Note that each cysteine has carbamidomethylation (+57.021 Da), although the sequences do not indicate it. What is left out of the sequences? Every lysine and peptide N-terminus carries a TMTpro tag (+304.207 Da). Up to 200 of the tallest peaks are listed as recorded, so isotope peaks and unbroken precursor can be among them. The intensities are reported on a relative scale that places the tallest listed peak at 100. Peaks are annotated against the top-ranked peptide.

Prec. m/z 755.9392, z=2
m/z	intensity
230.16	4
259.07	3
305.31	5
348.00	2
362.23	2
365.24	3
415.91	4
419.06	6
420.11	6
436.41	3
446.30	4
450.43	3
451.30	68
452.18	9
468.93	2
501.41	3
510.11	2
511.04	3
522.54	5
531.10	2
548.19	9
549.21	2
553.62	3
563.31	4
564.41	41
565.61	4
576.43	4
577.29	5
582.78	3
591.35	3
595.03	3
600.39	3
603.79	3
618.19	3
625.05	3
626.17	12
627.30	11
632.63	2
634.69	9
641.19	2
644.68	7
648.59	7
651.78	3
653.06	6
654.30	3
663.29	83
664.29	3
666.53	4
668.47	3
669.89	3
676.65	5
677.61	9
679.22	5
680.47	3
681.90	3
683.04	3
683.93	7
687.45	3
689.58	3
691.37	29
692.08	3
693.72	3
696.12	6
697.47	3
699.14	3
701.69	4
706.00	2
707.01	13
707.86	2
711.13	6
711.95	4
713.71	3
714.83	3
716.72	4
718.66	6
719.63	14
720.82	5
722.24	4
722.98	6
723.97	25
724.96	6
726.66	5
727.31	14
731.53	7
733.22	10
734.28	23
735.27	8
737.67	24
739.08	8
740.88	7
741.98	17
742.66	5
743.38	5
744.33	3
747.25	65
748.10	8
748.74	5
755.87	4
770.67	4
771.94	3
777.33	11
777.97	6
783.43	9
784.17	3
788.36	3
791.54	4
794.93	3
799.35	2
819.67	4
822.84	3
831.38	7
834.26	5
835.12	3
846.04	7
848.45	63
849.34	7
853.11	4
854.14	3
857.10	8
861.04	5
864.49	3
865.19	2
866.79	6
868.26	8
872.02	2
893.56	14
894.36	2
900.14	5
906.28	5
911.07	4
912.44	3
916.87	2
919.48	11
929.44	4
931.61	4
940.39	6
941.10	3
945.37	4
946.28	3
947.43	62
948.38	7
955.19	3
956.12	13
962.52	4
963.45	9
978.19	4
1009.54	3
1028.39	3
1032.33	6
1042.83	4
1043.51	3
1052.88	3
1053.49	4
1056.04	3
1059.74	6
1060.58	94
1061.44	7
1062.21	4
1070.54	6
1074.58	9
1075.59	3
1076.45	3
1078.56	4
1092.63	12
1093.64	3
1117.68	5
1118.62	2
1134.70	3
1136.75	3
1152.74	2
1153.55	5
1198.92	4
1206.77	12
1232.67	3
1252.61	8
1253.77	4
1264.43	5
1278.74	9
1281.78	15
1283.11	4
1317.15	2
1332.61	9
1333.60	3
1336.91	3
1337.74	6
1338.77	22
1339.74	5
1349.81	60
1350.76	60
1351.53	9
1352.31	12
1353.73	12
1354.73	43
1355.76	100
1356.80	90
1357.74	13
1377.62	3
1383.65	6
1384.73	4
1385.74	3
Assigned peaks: 451.30 -> y1; 564.41 -> y2; 677.61 -> y3; 848.45 -> y5; 963.45 -> y6; 1092.63 -> y7; 548.19 -> b2; 663.29 -> b3; 777.33 -> b4; 834.26 -> b5; 947.43 -> b6; 1060.58 -> b7; 1074.58 -> y7-H2O; 929.44 -> b6-H2O; 1043.51 -> b7-NH3; 919.48 -> a6; 747.25 -> prec-H2O^2; 452.18 -> y1 13C; 549.21 -> b2 13C; 664.29 -> b3 13C; 835.12 -> b5 13C; 849.34 -> y5 13C; 948.38 -> b6 13C; 1061.44 -> b7 13C; 1093.64 -> y7 13C
Rank 1: NEDNGIIK
Assignment confidence: 0.99
Competing matches: -
PTMs: only the fixed ones; Chemical formula: C53[13C]14H113N13[15N]4O21; Precursor mass error: -0.6 ppm; Matched intensity: 32%; Protein match: Large ribosomal subunit protein uL4 (Rpl4, Q9D8E6); Measured neutral mass: 1509.864 Da; Specificity: one end was not made by the enzyme; Stretches of unproven order: none

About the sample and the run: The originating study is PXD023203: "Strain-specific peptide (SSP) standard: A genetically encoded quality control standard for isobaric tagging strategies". Sampled organism(s): Mus musculus. Recorded for this sample: material: liver; mixed channels: liver from 8 mouse strains (129S1/SvImJ, A/J, C57BL/6J, CAST/EiJ, NOD/ShiLtJ, NZO/HlLtJ, PWK/PhJ, WSB/EiJ). The protease here was trypsin. The instrument in this experiment was Orbitrap Eclipse; ions were fragmented by CID. MS2 resolution: low (0.5 m/z tolerance).